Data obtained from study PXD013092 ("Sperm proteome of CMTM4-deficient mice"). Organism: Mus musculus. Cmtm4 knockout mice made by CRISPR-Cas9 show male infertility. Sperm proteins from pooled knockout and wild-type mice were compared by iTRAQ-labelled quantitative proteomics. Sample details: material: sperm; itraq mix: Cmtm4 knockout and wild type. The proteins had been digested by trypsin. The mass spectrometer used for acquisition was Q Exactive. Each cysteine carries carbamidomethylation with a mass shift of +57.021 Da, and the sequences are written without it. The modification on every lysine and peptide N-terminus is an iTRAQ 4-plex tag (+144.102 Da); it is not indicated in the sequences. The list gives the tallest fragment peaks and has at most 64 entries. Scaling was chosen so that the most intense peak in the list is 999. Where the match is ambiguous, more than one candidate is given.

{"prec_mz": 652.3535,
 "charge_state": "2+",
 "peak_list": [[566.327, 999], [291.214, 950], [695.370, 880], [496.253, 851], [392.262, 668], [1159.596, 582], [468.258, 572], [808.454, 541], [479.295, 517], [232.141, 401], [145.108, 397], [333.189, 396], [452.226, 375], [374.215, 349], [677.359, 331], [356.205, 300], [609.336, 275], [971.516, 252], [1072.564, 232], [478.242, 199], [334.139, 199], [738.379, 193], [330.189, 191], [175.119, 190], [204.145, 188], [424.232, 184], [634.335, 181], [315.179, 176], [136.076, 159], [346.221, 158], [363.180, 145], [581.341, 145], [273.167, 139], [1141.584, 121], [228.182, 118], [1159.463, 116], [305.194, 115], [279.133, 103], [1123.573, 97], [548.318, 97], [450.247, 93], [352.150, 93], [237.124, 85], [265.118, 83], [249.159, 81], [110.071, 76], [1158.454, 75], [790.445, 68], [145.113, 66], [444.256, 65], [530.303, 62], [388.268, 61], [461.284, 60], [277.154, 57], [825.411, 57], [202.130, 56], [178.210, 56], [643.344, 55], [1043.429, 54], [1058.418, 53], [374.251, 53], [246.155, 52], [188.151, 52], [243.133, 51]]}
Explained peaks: 136.076 [immonium Y] | 145.108 [whole tag] | 204.145 [a1] | 232.141 [b1] | 237.124 [internal TY-CO] | 243.133 [internal IE] | 249.159 [internal YI-CO] | 265.118 [internal TY] | 277.154 [internal YI] | 291.214 [y1] | 305.194 [a2] | 315.179 [b2-H2O] | 333.189 [b2] | 374.251 [y2-H2O] | 392.262 [y2] | 461.284 [y3-H2O] | 468.258 [a3] | 478.242 [b3-H2O] | 479.295 [y3] | 496.253 [b3] | 548.318 [y4-H2O] | 566.327 [y4] | 581.341 [a4] | 609.336 [b4] | 643.344 [p-H2O²⁺] | 677.359 [y5-H2O] | 695.370 [y5] | 738.379 [b5] | 790.445 [y6-H2O] | 808.454 [y6] | 825.411 [b6] | 971.516 [y7] | 1072.564 [y8]
Putative peptide: STYIESSTK - 99%
Calculated mass: 1302.6911 Da
Intensity explained: 70%
Taxon: Mus musculus
Measured neutral mass: 1302.692 Da
Order taken from the database: none